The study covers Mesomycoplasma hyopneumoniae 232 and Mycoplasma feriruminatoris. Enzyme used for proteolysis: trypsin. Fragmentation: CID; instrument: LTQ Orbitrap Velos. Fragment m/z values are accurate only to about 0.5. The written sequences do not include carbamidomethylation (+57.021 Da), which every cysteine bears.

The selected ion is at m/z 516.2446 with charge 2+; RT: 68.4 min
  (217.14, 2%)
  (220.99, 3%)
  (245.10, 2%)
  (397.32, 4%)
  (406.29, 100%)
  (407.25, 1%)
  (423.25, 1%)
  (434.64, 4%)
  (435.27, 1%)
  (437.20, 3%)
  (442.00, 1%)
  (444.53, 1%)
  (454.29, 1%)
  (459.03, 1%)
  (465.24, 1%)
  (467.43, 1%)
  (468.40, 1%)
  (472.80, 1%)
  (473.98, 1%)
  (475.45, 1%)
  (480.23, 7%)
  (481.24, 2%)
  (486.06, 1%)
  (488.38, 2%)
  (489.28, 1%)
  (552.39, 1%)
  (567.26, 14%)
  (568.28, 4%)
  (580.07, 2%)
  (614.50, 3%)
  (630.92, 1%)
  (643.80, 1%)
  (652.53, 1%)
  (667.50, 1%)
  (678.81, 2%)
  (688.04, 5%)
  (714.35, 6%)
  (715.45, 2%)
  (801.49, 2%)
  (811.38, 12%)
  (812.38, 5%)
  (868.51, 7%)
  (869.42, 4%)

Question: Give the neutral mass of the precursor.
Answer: The calculation (m/z − 1.00728) × 2 returns 1030.475 Da.

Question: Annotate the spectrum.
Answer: 480.23 is y4; 567.26 is y5 +S; 714.35 is y6 +F; 811.38 is y7 +P; 406.29 is y7^2; 868.51 is y8 +G; 434.64 is y8^2; 220.99 is b2 +YG; 397.32 is y7-H2O^2; 437.20 is a4; 481.24 is y4 M+1; 568.28 is y5 M+1; 715.45 is y6 M+1; 812.38 is y7 M+1; 869.42 is y8 M+1

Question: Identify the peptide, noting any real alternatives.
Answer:
1. YGPFSGFEK (prob. 99%)

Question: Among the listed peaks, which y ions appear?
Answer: y4, y5, y6, y7 and y8.

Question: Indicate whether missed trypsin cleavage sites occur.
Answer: None.